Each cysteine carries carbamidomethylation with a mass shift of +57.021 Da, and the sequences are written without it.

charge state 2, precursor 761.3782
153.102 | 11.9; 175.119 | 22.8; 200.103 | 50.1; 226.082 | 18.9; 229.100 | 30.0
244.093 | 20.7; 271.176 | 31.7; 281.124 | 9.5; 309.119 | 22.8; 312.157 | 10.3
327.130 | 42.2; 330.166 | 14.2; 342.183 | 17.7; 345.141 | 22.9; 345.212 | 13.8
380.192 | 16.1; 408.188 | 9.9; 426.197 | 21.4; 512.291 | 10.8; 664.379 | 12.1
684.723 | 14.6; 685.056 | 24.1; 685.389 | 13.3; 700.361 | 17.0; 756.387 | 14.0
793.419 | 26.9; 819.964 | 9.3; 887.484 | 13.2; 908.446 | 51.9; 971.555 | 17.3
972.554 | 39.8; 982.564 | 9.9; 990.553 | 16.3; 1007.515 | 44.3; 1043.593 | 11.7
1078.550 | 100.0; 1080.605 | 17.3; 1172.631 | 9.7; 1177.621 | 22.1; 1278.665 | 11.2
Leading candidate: ENTVAVDEQTLFR
Match probability: 99%
Competing matches: -
Modifications: none
Molecular formula: C65H104N18O24
Calculated mass: 1520.7471 Da
Error: -3.4 ppm
Share of listed intensity explained: 47%
Cleavages seen: 8 of 12
Protein's organism: Ruegeria pomeroyi
Measured neutral mass: 1520.742 Da
Residues the ladder does not order: E1-N2, Q9-F12
Ion assignments:
175.12,y_1
664.38,y_5
793.42,y_6
908.45,y_7
1007.52,y_8
1078.55,y_9
1177.62,y_10
1278.67,y_11
244.09,b_2
345.14,b_3
226.08,b_2-H2O
327.13,b_3-H2O
426.20,b_4-H2O

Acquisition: Organisms in this study: Alteromonas macleodii and Ruegeria pomeroyi DSS-3. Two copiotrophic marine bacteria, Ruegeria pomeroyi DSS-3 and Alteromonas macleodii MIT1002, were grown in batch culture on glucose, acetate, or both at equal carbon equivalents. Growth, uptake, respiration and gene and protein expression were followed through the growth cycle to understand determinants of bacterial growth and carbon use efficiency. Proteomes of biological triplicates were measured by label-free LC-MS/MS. Recorded for this sample: strain: DSS-3; material: cells; medium: glucose + acetate. The proteins were cleaved with trypsin. Instrument = Orbitrap Fusion.